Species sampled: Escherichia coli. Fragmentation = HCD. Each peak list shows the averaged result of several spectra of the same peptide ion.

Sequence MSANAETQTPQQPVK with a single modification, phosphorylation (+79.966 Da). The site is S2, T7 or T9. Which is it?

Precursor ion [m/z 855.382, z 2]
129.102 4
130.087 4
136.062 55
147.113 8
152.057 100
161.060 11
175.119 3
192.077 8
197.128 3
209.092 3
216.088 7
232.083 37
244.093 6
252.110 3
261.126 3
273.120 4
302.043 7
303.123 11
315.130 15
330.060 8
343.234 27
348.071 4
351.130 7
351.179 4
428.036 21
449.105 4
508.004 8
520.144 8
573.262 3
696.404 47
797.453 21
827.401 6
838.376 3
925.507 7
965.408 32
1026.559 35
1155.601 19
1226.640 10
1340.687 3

The modified site is S2, giving MS[+79.9663]ANAETQTPQQPVK. The evidence from y9 at 1026.559, y10 at 1155.601 and y11 at 1226.640 fits S2 and not T7. On the basis of y7 at 797.453, y9 at 1026.559 and y10 at 1155.601, the site that fits is S2, not T9.

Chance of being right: 0.99
Interpreted peaks: 129.102 is y1-H2O, 130.087 is y1-NH3, 147.113 is y1, 315.130 is internal NAE, 343.234 is y3, 696.404 is y6, 797.453 is y7, 925.507 is y8, 1026.559 is y9, 1155.601 is y10, 1226.640 is y11, 1340.687 is y12